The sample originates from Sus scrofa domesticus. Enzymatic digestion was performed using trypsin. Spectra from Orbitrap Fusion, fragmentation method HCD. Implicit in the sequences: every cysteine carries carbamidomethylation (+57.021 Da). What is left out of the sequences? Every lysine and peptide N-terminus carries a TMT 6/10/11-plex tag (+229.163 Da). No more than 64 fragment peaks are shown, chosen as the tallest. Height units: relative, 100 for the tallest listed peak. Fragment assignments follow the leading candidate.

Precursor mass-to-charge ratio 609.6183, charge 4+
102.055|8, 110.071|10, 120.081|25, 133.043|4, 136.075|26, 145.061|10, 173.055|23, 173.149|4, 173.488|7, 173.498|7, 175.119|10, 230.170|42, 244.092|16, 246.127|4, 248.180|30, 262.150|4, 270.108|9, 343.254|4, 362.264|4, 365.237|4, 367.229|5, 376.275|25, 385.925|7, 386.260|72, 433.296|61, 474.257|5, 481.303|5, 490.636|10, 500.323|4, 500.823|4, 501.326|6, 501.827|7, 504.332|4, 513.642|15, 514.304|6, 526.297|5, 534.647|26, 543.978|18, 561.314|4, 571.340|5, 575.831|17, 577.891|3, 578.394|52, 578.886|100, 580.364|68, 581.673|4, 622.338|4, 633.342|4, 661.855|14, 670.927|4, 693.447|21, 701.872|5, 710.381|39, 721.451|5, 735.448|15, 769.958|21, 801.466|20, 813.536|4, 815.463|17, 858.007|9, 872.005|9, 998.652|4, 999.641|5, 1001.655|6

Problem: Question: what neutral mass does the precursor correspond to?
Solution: Take the m/z, subtract 1.00728, multiply what remains by 4, and you get 2434.444 Da.

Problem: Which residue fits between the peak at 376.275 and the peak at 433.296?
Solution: They sit 57.021 apart, and that matches glycine (G) (residue mass 57.021).

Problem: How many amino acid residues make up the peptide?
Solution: It has 13 residues.

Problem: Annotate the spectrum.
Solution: y1 +K at 376.28 | y2 +G at 433.30 | y3 +F at 580.36 | y4 +L at 693.45 | b4^2+ at 578.89 | b4^3+ at 386.26 | b6^2+ +PS at 670.93 | b7^2+ +E at 735.45 | b7^3+ at 490.64 | b8^2+ +C at 815.46 | b8^3+ at 543.98 | b9^2+ +L at 872.01 | b9^3+ at 581.67 | immonium E at 102.06 | immonium F at 120.08 | immonium C(cam) at 133.04 | tag ion at 230.17

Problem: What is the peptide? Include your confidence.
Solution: KKPDPSECLLFGK
Est. probability: 0.99

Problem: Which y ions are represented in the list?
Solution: y1, y2, y3 and y4.

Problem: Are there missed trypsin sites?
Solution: The enzyme failed to cut after K1, giving a count of 1.

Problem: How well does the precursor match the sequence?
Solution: Compared with the calculated m/z (609.6180), the error amounts to +0.5 ppm.